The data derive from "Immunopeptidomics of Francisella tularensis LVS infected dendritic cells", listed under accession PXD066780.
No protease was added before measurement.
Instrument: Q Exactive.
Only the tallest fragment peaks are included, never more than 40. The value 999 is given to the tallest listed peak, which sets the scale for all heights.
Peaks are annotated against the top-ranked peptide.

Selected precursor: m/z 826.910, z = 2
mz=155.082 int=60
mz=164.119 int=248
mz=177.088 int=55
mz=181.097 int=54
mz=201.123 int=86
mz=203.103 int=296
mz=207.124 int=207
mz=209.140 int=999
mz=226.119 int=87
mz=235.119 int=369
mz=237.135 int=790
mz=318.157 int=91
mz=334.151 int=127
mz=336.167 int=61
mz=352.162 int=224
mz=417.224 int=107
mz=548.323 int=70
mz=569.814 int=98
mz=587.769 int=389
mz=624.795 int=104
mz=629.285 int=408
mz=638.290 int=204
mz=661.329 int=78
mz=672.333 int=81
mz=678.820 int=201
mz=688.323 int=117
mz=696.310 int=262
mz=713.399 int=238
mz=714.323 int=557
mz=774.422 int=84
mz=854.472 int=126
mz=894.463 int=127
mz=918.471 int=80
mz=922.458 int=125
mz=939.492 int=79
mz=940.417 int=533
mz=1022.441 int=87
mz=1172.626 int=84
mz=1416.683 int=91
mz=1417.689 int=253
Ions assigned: y6 (713.40); y8 +PE (939.49); y12 (1416.68); b2 +HV (237.14); b3 +D (352.16); b6 +FSQ (714.32); b8 +PE (940.42); b10^2 +PH (587.77); b11^2 +T (638.29); b3-18 (334.15); b6-18 (696.31); b11-18^2 (629.29); b12-18^2 (678.82); a2 (209.14); internal TV (201.12); internal PH-28 (207.12); internal QP (226.12); internal PH (235.12); internal PHT-18 (318.16); internal PHT (336.17); internal PHTVL (548.32); internal PEPHTV (661.33)
ID: HVDFSQPEPHTVLF
Conf.: fairly high, 90%
Formula: C77H109N19O22
Monoisotopic mass: 1651.7995 Da
Bond coverage: 6 of 13
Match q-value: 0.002
Taxon: Mus musculus
Measured neutral mass: 1651.805 Da
Order not fixed by the main ion series: H1-V2, F4-Q6, P7-E8, P9-H10, V12-F14